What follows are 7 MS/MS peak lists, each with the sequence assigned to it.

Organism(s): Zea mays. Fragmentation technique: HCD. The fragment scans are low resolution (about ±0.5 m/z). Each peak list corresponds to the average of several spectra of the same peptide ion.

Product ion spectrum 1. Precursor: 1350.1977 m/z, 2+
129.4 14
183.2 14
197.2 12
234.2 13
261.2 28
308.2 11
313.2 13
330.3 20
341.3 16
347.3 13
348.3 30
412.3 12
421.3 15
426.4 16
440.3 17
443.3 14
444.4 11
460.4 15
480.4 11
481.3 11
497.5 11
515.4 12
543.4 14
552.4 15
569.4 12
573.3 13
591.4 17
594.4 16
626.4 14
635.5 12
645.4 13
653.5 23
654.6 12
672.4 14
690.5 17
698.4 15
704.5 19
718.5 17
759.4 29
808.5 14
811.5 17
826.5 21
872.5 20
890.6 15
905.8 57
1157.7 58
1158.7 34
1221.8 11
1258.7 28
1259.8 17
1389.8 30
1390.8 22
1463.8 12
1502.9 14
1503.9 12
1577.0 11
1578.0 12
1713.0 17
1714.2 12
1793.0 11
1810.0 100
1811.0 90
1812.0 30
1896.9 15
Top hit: VAGDSIM[Oxidation]LSPPLIMTPNEVEEIISK
ID confidence: confident, 99%
Formula: C118H199N27O40S2; Matched intensity: 55%; Backbone bonds with an ion: 13 of 24
Annotated peaks:
- y2, 234.2
- y3, 347.3
- y4, 460.4
- y6, 718.5
- y10, 1157.7
- y11, 1258.7
- y12, 1389.8
- y13, 1502.9
- y14^2, 808.5
- y15, 1713.0
- y16, 1810.0
- y16^2, 905.8
- b6, 543.4
- b7, 690.5
- b9, 890.6
- y3-NH3, 330.3
- y4-NH3, 443.3
- y16-NH3, 1793.0
- b5-H2O, 412.3
- b7-H2O, 672.4
- b9-H2O, 872.5
- a6, 515.4
- y10 iso1, 1158.7
- y11 iso1, 1259.8
- y12 iso1, 1390.8
- y13 iso1, 1503.9
- y15 iso1, 1714.2
- y16 iso1, 1811.0

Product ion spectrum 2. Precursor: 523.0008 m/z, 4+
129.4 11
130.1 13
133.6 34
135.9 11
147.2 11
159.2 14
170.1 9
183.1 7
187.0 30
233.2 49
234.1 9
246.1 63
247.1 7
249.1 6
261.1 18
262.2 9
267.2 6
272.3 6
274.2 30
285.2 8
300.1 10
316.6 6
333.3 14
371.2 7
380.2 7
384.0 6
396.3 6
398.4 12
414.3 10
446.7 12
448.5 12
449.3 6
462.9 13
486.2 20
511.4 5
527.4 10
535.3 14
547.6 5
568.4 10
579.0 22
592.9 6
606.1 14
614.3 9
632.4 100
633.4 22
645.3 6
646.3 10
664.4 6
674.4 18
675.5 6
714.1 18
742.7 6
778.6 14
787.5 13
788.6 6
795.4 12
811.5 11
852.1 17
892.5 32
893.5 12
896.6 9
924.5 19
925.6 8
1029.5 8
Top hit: SWLFEHFLHPYPSDADK
ID confidence: confident, 99%
Formula: C100H133N23O27; Matched intensity: 47%; Backbone bonds with an ion: 12 of 16
Annotated peaks:
- y1, 147.2
- y2, 262.2
- y3, 333.3
- y5, 535.3
- y6, 632.4
- y7, 795.4
- y7^2, 398.4
- y8, 892.5
- y8^2, 446.7
- y9, 1029.5
- y12^2, 714.1
- y13^2, 778.6
- y14^2, 852.1
- y14^3, 568.4
- y15^3, 606.1
- b2, 274.2
- a2, 246.1
- imm W, 159.2
- y6 iso1, 633.4
- y8 iso1, 893.5

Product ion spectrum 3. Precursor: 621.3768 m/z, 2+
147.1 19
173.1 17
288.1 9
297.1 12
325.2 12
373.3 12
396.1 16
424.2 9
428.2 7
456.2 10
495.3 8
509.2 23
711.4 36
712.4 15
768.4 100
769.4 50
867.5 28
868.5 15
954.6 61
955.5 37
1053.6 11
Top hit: TSVSVGPAVALLK
ID confidence: confident, 99%
Formula: C56H100N14O17; Matched intensity: 80%; Backbone bonds with an ion: 7 of 12
Annotated peaks:
- y1, 147.1
- y3, 373.3
- y7, 711.4
- y8, 768.4
- y9, 867.5
- y10, 954.6
- y11, 1053.6
- b3, 288.1
- b5-H2O, 456.2
- y7 iso1, 712.4
- y8 iso1, 769.4
- y9 iso1, 868.5
- y10 iso1, 955.5

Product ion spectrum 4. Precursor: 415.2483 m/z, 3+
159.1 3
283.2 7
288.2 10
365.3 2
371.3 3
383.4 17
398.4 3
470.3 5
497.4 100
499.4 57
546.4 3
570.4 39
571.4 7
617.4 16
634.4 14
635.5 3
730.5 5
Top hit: RLLNIAM[Oxidation]QLR
ID confidence: probable, 90%
Formula: C53H98N18O14S; Matched intensity: 58%; Backbone bonds with an ion: 4 of 9
Annotated peaks:
- y2, 288.2
- y5, 634.4
- b3, 383.4
- b4, 497.4
- y3-H2O, 398.4
- y4-NH3, 546.4
- y5-NH3, 617.4
- y6-NH3, 730.5
- y5 iso1, 635.5

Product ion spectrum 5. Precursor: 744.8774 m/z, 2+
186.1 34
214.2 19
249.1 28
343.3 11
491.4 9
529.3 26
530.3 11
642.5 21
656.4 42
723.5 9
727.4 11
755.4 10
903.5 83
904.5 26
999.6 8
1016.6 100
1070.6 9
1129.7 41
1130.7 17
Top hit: SSGQILC[Carbamidomethyl]TLTGHSK
ID confidence: probable, 90%
Formula: C61H105N19O22S; Matched intensity: 70%; Backbone bonds with an ion: 5 of 13
Annotated peaks:
- y5, 529.3
- y6, 642.5
- y8, 903.5
- y9, 1016.6
- y10, 1129.7
- y9-NH3, 999.6
- b3-H2O, 214.2
- b4-NH3, 343.3
- y5 iso1, 530.3
- y8 iso1, 904.5
- y10 iso1, 1130.7

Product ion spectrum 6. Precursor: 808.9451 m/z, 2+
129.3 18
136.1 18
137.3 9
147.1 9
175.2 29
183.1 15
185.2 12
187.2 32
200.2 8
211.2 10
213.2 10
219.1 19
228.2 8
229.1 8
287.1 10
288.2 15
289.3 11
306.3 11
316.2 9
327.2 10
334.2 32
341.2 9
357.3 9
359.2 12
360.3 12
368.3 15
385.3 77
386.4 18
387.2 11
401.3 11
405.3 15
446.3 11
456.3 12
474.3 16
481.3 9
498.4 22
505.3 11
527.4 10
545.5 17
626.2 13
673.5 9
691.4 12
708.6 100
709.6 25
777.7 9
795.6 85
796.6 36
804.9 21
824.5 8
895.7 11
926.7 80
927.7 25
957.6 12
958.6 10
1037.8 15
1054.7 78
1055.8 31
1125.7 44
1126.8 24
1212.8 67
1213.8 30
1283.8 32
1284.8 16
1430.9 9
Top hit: SVFASAQMSPILPLR
ID confidence: confident, 99%
Formula: C73H121N19O20S; Matched intensity: 72%; Backbone bonds with an ion: 12 of 14
Annotated peaks:
- y1, 175.2
- y2, 288.2
- y3, 385.3
- y4, 498.4
- y6, 708.6
- y7, 795.6
- y8, 926.7
- y9, 1054.7
- y10, 1125.7
- y11, 1212.8
- y12, 1283.8
- y13, 1430.9
- b2, 187.2
- b3, 334.2
- b4, 405.3
- b7, 691.4
- y3-NH3, 368.3
- y4-NH3, 481.3
- b3-H2O, 316.2
- b5-H2O, 474.3
- b7-H2O, 673.5
- a3, 306.3
- y3 iso1, 386.4
- y6 iso1, 709.6
- y7 iso1, 796.6
- y8 iso1, 927.7
- y9 iso1, 1055.8
- y10 iso1, 1126.8
- y11 iso1, 1213.8
- y12 iso1, 1284.8

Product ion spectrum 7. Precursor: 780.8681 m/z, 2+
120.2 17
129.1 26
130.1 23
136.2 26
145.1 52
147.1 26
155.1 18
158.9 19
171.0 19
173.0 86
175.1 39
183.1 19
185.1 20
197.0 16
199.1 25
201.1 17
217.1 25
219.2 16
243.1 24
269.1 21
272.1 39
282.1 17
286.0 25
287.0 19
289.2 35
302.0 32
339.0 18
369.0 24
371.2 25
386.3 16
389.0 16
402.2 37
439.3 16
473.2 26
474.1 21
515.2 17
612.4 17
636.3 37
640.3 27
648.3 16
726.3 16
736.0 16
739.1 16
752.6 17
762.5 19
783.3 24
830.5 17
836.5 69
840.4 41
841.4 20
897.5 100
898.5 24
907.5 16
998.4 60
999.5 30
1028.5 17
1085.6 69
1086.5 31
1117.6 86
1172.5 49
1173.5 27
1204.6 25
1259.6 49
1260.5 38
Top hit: TAESSSTGGFYAINR
ID confidence: confident, 99%
Formula: C66H101N19O25; Matched intensity: 52%; Backbone bonds with an ion: 13 of 14
Annotated peaks:
- y1, 175.1
- y2, 289.2
- y3, 402.2
- y4, 473.2
- y5, 636.3
- y6, 783.3
- y7, 840.4
- y8, 897.5
- y9, 998.4
- y10, 1085.6
- y11, 1172.5
- y12, 1259.6
- b2, 173.0
- b3, 302.0
- b2-H2O, 155.1
- b4-H2O, 371.2
- a2, 145.1
- imm F, 120.2
- imm Y, 136.2
- y7 iso1, 841.4
- y8 iso1, 898.5
- y9 iso1, 999.5
- y10 iso1, 1086.5
- y11 iso1, 1173.5
- y12 iso1, 1260.5